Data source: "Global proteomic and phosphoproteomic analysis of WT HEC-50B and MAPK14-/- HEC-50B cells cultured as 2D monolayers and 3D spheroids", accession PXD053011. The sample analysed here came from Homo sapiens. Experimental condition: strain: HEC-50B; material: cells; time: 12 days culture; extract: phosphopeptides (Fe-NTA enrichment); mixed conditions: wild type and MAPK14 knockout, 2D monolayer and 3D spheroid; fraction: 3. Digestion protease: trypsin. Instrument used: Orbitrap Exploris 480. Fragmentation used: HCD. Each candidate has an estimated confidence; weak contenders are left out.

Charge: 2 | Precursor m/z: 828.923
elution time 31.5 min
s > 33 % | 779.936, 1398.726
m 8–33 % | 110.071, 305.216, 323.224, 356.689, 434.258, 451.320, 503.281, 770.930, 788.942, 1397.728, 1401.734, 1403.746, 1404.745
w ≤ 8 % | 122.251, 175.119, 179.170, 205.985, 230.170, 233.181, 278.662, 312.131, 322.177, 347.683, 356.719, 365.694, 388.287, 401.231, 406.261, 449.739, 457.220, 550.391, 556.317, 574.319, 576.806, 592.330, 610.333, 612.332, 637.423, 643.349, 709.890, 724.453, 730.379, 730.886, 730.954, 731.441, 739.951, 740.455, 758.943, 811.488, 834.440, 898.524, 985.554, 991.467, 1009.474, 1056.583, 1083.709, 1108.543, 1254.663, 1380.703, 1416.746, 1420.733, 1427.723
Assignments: 451.320 = y(1) +K(tmtpro), 550.391 = y(2) +V, 637.423 = y(3) +S, 724.453 = y(4) +S, 811.488 = y(5) +S, 898.524 = y(6) +S, 985.554 = y(7) +S, 1056.583 = y(8) +A, 434.258 = b(1) +(tmtpro)-E, 503.281 = b(2)-H3PO4, 574.319 = b(3)-H3PO4, 1009.474 = b(8)-H3PO4, 1108.543 = b(9)-H3PO4, 406.261 = a(1), 779.936 = parent-H3PO4++, 305.216 = intact tag
Suggested sequence: (tmtpro)-ES(ph)ASSSSSVK(tmtpro) - 0.98
PTMs: a TMTpro tag on the N-terminus, phosphorylation on S2 and a TMTpro tag on K10; Molecular formula: C53[13C]14H116N13[15N]4O28P; Explained intensity: 37%; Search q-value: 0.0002; Protein: DNA methyltransferase 1-associated protein 1 (DMAP1, Q9NPF5); Position in protein: 453-462; Species: Homo sapiens